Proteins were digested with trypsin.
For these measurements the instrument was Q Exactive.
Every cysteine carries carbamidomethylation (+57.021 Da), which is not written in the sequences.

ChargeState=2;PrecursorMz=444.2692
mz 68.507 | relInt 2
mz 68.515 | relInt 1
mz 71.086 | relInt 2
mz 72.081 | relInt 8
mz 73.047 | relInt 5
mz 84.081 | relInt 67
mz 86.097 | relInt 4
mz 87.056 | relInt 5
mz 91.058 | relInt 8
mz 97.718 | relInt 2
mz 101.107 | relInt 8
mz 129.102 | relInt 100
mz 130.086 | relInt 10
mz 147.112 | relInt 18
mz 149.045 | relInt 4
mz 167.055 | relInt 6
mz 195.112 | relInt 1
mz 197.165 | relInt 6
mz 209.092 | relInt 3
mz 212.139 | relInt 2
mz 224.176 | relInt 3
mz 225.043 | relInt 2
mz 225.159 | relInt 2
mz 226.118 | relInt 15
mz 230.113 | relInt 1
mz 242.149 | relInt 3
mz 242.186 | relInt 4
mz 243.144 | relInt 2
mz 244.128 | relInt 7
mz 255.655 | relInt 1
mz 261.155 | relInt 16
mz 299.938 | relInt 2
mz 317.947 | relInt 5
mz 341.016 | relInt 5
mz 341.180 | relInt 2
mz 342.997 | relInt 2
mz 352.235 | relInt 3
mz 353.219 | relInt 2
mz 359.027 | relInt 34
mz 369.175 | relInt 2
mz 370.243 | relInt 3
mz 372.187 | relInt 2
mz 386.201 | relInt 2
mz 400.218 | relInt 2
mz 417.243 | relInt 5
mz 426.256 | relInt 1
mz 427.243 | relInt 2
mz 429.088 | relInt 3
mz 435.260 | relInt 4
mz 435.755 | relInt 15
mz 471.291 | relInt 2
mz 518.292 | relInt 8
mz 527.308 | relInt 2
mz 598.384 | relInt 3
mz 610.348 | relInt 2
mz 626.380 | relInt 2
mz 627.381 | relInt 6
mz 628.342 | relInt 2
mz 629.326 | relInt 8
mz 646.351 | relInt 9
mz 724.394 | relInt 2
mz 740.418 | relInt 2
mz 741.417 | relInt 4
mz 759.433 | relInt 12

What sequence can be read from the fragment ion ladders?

A precursor at m/z 444.2692 with charge 2+ means a neutral mass of 886.524 Da.

Stepping through the y ions from the C-terminus, beginning from water plus a proton (19.018):
y1 147.112: +128.094 = K
y2 261.155: +114.043 = N
y(n) 417.243: +156.088 = a gap that may be R, or G + V (this step gives no order)
y(n) 518.292: +101.049 = T
y(n) 646.351: +128.059 = Q
y(n) 759.433: +113.082 = L/I
MH+ - last y ion: 128.10 = K

The b series is read from the N-terminus and starts from a proton (1.007):
b2 242.186: +241.179 = a gap that may be K + L/I (this step gives no order)
b3 370.243: +128.057 = Q
b4 471.291: +101.048 = T
b(n) 627.381: +156.090 = a gap that may be R, or G + V (this step gives no order)
b(n) 741.417: +114.036 = N
MH+ minus water minus the last b ion: 128.10 = K

Combined: KLQT[gap 156.090]NK. These steps give only the mass of each gap. Leu and Ile weigh the same, so both are written L.

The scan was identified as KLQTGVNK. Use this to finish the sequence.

156.090: GV, 156.090 by calculation
Total: 886.524 Da calculated, 886.524 Da from the precursor.

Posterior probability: 0.99
Peak annotations: 129.102 y1-18; 84.081 Imm-K-17; 147.112 y1; 261.155 y2; 435.755 parent-17(2+); 759.433 y7; 130.086 y1-17; 646.351 y6; 518.292 y5; 629.326 y6-17; 72.081 Imm-V; 101.107 a1; 244.128 y2-17; 627.381 b6; 417.243 y4; 87.056 Imm-N; 86.097 Imm-L/I; 242.186 b2; 741.417 b7; 435.260 parent-18(2+); 370.243 b3; 352.235 b3-18; 224.176 b2-18; 628.342 y6-18; 353.219 b3-17; 610.348 b6-17; 243.144 y2-18; 724.394 b7-17; 225.159 b2-17; 400.218 y4-17; 386.201 QTGV internal; 471.291 b4; 372.187 TGVN internal; 255.655 b5-18(2+)